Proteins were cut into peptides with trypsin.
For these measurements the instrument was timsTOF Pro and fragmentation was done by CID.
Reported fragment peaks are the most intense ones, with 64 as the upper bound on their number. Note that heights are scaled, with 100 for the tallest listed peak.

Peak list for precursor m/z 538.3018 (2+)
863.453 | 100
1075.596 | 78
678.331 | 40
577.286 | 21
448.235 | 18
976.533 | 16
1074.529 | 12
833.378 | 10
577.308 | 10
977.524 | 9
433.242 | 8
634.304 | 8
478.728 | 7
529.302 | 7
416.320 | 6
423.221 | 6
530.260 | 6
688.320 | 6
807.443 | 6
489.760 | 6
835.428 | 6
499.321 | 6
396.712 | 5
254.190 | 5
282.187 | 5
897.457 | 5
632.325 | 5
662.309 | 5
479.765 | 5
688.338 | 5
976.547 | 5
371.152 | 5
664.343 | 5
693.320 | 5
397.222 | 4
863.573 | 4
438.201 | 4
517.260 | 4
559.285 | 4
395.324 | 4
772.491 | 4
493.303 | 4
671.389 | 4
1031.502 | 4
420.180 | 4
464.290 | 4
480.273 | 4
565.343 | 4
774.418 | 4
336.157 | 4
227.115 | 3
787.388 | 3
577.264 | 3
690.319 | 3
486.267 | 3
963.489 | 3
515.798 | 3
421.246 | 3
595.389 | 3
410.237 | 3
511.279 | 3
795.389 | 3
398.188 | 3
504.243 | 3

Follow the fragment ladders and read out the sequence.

With a charge of 2+, the precursor at m/z 538.3018 amounts to 1074.589 Da as a neutral molecule.

We read the y series from the C-terminus, starting from water plus a proton (19.018):
y(n) 448.235: +429.217 = an open gap
y(n) 577.286: +129.051 = E
y(n) 678.331: +101.045 = T
y(n) 863.453: +185.122 = K(+57.02)
y(n) 976.533: +113.080 = L/I
From the last y ion to the intact peptide (MH+): 99.06 = V

What the steps support is VLK[+57.0215]TE[429.217 Da]; they leave the rest open. L = Leu or Ile.

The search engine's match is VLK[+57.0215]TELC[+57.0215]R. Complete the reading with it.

429.217 Da is LC[+57.0215]R, whose residues add up to 429.216.
The whole peptide comes to 1074.586 Da, against 1074.589 measured.

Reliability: good, 90%
Explained peaks: 423.221 y6-H2O++, 448.235 y3, 479.765 y7-H2O++, 499.321 b4, 529.302 parent-H2O++, 577.286 y4, 678.331 y5, 863.453 y6, 976.533 y7, 1075.596 parent